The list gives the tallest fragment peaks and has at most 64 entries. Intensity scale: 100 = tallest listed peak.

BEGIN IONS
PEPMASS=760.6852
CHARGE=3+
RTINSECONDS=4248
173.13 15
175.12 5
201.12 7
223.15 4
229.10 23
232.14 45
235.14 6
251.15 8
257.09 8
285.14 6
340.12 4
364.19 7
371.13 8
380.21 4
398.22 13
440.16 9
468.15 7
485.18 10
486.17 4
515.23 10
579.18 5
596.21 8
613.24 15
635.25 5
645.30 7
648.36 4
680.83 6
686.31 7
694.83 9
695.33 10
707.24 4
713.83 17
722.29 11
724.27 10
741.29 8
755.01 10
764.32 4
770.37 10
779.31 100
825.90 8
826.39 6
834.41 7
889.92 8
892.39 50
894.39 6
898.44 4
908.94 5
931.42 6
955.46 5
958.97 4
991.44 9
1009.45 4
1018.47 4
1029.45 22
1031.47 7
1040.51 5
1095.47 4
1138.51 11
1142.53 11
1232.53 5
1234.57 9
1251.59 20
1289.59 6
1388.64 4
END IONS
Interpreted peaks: y1 (175.12), internal LH-CO (223.15), a2 (229.10), y2 (232.14), internal LH (251.15), b2 (257.09), internal HF (285.14), b3 (371.13), internal LHF (398.22), b4-NH3 (468.15), b4 (485.18), y9^2 (515.23), b5-NH3 (596.21), b5 (613.24), y5 (635.25), y11^2 (645.30), b11-NH3^2 (686.31), b11^2 (694.83), b11^2+i (695.33), y12^2 (713.83), y6 (722.29), b6-NH3 (724.27), b6 (741.29), p-NH3^3 (755.01), y13^2 (770.37), y7 (779.31), y14-NH3^2 (825.90), y14^2 (834.41), y15-NH3^2 (889.92), y8 (892.39), y15^2 (898.44), y16^2 (955.46), b8 (991.44), y9 (1029.45), b9 (1138.51), y10 (1142.53), b10-NH3 (1234.57), b10 (1251.59), b11 (1388.64)
Peptide candidates: {"C(+39.99)LNNQQLHFLHIGSC(+57.02)QDGR": "75%"}

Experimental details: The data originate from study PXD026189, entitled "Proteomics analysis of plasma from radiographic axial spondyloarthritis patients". Biological source: Homo sapiens. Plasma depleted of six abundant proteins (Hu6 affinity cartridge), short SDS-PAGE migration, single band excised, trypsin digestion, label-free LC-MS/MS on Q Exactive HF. Sample conditions: material: depleted plasma; treatment: adalimumab; clinical group: axial spondyloarthritis, non-responder. The proteins were cleaved with trypsin. For these measurements the instrument was Q Exactive HF.